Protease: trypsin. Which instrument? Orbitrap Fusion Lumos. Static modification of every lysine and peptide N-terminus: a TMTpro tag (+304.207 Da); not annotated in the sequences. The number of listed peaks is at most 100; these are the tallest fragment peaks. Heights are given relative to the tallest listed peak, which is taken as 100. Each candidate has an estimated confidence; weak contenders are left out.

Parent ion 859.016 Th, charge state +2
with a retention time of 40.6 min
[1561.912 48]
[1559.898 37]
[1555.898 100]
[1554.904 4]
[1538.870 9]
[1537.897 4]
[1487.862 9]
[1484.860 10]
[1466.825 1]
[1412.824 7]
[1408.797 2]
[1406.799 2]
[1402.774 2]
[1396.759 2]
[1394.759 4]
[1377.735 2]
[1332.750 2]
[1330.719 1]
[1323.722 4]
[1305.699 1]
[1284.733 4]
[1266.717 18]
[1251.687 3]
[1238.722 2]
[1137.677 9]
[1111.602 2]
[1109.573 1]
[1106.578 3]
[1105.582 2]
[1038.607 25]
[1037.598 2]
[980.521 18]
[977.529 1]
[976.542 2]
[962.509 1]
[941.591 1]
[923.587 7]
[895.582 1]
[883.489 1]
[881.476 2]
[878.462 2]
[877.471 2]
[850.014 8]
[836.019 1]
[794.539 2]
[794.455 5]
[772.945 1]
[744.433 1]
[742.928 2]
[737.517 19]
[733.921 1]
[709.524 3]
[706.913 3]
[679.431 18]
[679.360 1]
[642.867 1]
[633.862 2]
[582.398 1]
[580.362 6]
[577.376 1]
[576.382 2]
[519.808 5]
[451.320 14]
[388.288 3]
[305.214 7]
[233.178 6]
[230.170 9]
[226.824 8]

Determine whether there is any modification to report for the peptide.
Nope.

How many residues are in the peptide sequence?
Residues: 7.

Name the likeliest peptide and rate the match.
KGEDVEK - 99%

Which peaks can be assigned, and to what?
- cleaved tag, 305.214
- y1, 451.320
- b4^2, 519.808
- y2, 580.362
- b6^2, 633.862
- y3, 679.431
- a1, 709.524
- b1, 737.517
- y4, 794.455
- b2, 794.539
- parent-H2O^2, 850.014
- a3, 895.582
- b3, 923.587
- y6-H2O, 962.509
- y6, 980.521
- b4, 1038.607
- b5, 1137.677
- a6, 1238.722
- b6, 1266.717

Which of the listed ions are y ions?
y1, y2, y3, y4 and y6.